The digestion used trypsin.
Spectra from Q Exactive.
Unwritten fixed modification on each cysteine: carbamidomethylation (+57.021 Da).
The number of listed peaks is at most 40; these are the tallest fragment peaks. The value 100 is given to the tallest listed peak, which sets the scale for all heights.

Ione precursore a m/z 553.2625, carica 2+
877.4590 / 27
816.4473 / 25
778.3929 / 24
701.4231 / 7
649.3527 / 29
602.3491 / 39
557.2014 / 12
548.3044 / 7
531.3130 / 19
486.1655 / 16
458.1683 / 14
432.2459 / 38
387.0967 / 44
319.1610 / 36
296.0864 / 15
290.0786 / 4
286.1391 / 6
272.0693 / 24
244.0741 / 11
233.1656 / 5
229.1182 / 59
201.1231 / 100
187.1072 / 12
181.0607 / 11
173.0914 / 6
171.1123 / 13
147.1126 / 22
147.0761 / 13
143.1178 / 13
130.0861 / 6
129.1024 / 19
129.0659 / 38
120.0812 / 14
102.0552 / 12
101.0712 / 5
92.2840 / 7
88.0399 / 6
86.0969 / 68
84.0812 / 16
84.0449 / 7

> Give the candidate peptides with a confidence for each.
  ECDVAVIGDK 0.99

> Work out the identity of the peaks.
147.1126,y1
319.1610,y3
432.2459,y4
531.3130,y5
602.3491,y6
701.4231,y7
816.4473,y8
290.0786,b2
129.1024,y1-H2O
130.0861,y1-NH3
272.0693,b2-H2O
387.0967,b3-H2O
486.1655,b4-H2O
557.2014,b5-H2O
102.0552,a1
143.1178,int(VA-CO)
171.1123,int(VA)
286.1391,int(DVA)
84.0449,imm. E-H2O
84.0812,imm. K-NH3
86.0969,imm. L/I
88.0399,imm. D